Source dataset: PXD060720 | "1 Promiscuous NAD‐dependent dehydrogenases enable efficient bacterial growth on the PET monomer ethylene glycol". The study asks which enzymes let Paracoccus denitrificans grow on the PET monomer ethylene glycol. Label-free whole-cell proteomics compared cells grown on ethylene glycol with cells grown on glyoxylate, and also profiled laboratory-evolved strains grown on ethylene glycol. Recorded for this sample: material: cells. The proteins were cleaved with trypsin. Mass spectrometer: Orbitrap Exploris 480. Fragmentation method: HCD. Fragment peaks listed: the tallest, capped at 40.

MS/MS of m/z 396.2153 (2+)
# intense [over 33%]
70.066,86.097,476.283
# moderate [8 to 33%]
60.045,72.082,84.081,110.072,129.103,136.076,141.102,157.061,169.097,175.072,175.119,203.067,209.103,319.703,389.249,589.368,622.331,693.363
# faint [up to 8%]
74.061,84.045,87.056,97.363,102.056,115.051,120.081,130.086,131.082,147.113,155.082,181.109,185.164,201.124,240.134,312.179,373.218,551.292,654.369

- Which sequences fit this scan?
  1. SDLSTLR [secure]

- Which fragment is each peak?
  60.05: a1; 74.06: Imm-T; 86.10: Imm-L/I; 175.07: a2; 175.12: y1; 201.12: int LS; 203.07: b2; 389.25: y3; 476.28: y4; 589.37: y5